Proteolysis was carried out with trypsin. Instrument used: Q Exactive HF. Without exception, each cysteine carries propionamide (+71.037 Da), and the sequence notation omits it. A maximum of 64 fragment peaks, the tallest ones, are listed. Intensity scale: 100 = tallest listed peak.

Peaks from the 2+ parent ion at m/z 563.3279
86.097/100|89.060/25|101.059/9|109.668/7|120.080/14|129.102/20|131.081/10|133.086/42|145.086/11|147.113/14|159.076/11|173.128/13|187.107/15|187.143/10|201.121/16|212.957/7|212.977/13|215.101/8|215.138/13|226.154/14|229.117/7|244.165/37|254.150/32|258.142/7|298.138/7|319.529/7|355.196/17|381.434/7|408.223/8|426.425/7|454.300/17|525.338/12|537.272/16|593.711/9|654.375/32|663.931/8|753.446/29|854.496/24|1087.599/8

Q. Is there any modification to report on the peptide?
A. No.

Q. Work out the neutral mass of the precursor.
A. Neutral mass = 2 × (m/z − 1.00728) = 1124.641 Da.

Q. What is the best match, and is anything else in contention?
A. GTLTVEAPLPK (prob. 0.99)

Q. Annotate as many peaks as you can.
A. imm L/I at 86.097 | y1-18 at 129.102 | a2 at 131.081 | y1 at 147.113 | b2 at 159.076 | int TV-28 at 173.128 | int TL-28 at 187.143 | int TV at 201.121 | int TL at 215.138 | y2-18 at 226.154 | int VE at 229.117 | y2 at 244.165 | b3-18 at 254.150 | int EAP at 298.138 | b4-18 at 355.196 | y4 at 454.300 | y5 at 525.338 | y6 at 654.375 | y7 at 753.446 | y8 at 854.496

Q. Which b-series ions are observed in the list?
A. b2.

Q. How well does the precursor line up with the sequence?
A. m/z (calc) = 563.3293; error = -2.6 ppm.

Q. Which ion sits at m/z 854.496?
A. m/z 854.496 is y8: the last 8 residues (TVEAPLPK), charge 1+.

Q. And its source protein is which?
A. Heat shock protein beta-1 (HSPB1, Q3T149), residues 157 to 167.